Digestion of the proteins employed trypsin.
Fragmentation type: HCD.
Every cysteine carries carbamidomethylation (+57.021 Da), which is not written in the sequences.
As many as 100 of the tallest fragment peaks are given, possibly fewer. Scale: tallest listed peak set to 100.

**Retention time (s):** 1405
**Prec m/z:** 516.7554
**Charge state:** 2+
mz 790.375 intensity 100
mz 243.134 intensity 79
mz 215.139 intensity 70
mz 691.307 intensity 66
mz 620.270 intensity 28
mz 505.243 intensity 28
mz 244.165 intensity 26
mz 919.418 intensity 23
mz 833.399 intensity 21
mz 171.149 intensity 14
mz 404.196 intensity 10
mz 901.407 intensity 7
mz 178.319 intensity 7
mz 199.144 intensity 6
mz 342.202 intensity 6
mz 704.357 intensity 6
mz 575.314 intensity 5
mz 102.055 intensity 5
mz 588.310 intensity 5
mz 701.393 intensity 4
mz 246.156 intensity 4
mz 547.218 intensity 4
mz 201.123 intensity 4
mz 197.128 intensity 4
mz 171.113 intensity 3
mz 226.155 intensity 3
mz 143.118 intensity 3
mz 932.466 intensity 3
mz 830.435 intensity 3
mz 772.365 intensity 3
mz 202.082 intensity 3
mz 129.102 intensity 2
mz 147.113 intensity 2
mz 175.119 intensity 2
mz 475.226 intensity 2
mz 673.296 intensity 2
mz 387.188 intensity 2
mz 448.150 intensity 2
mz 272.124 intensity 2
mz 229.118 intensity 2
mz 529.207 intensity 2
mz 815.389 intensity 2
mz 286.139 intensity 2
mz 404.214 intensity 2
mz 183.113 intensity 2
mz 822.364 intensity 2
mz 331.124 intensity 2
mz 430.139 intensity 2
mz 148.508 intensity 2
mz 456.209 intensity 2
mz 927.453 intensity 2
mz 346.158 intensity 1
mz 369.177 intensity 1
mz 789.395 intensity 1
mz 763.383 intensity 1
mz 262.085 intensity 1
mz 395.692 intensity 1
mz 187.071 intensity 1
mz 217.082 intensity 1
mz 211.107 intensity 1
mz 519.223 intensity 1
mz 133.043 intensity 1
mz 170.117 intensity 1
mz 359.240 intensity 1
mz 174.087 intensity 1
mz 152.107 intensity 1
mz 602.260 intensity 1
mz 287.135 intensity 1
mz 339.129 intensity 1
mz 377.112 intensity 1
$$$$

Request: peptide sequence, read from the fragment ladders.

The uncharged mass of the precursor at m/z 516.7554 (2+) is 1031.496 Da.

The y series goes from the C-terminus, and its starting value is water plus a proton (19.018):
y1 147.113: +128.095 = K
y2 244.165: +97.052 = P
y3 404.196: +160.031 = C(+57.02)
y4 505.243: +101.047 = T
y5 620.270: +115.027 = D
y6 691.307: +71.037 = A
y7 790.375: +99.068 = V
y8 919.418: +129.043 = E
From the last y ion up to MH+: 113.09 = L/I

b ions read from the N-terminal end; the starting point is a proton (1.007):
b2 243.134: +242.127 = possibly E + L/I, or K + N
b3 342.202: +99.068 = V

Sequence matched: LEVADTCPK (theoretical mass 1031.496 Da). These steps cannot tell L from I.

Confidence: 99%
Fragment matches:
102.055  E immonium
129.102  y1-H2O
133.043  C(cam) immonium
143.118  internal VA-CO
147.113  y1
171.113  internal VA
187.071  internal AD
201.123  internal EV-CO
211.107  internal EV-H2O
215.139  a2
217.082  internal DT
226.155  y2-H2O
229.118  internal EV
243.134  b2
244.165  y2
262.085  internal TC
286.139  internal VAD
342.202  b3
346.158  y6++
377.112  internal DTC
387.188  internal VADT
395.692  y7++
404.196  y3
448.150  internal ADTC
505.243  y4
602.260  y5-H2O
620.270  y5
673.296  y6-H2O
691.307  y6
772.365  y7-H2O
790.375  y7
901.407  y8-H2O
919.418  y8